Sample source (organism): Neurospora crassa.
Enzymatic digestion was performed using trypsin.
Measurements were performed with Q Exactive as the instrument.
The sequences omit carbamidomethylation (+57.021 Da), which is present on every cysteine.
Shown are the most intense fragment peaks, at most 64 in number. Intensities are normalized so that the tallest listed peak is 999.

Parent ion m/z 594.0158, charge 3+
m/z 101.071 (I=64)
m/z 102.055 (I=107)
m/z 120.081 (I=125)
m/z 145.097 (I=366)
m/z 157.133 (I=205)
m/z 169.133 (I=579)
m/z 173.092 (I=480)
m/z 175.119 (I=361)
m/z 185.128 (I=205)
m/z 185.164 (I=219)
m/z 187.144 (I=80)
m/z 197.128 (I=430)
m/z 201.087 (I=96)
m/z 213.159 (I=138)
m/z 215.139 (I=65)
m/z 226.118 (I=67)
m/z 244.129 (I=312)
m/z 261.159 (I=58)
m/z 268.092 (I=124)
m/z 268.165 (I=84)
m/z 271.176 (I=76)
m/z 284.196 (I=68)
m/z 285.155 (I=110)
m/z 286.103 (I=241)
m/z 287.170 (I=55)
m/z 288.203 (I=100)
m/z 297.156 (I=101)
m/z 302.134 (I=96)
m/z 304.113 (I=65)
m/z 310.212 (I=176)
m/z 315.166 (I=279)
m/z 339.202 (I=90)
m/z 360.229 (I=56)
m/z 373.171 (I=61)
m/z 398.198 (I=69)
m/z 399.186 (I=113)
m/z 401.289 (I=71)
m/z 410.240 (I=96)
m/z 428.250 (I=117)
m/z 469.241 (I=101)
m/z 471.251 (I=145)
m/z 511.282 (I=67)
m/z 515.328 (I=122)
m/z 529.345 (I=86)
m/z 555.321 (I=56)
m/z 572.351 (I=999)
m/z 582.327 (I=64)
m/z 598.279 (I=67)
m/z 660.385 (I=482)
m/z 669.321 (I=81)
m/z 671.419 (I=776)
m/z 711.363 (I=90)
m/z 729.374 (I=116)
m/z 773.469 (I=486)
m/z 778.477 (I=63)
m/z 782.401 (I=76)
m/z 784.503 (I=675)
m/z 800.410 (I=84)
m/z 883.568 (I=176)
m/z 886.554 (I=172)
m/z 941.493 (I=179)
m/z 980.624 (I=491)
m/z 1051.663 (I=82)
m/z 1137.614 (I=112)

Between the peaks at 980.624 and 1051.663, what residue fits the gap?
The difference is 71.039, which corresponds to alanine (A), residue mass 71.037.

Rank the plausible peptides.
1) TAAAITAEAPVLVGNLLR | confident, 99%

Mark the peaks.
{"175.119": "y1 +R", "288.203": "y2 +L", "401.289": "y3 +L", "515.328": "y4 +N", "572.351": "y5 +G", "671.419": "y6 +V", "784.503": "y7 +L", "883.568": "y8 +V", "980.624": "y9 +P", "1051.663": "y10 +A", "173.092": "b2 +TA", "244.129": "b3 +A", "315.166": "b4 +A", "428.250": "b5 +I", "729.374": "b8 +TAE", "800.410": "b9 +A", "271.176": "y2-NH3", "555.321": "y5-NH3", "226.118": "b3-H2O", "297.156": "b4-H2O", "410.240": "b5-H2O", "511.282": "b6-H2O", "582.327": "b7-H2O", "711.363": "b8-H2O", "782.401": "b9-H2O", "145.097": "a2", "287.170": "a4", "157.133": "internal-AI-CO", "169.133": "internal-PV-CO", "185.128": "internal-AI", "185.164": "internal-VL-CO", "187.144": "internal-IT-CO", "197.128": "internal-PV", "201.087": "internal-AE", "213.159": "internal-VL", "215.139": "internal-IT", "268.165": "internal-APV", "285.155": "internal-GNL", "302.134": "internal-TAE", "310.212": "internal-PVL", "373.171": "internal-TAEA", "102.055": "Imm-E"}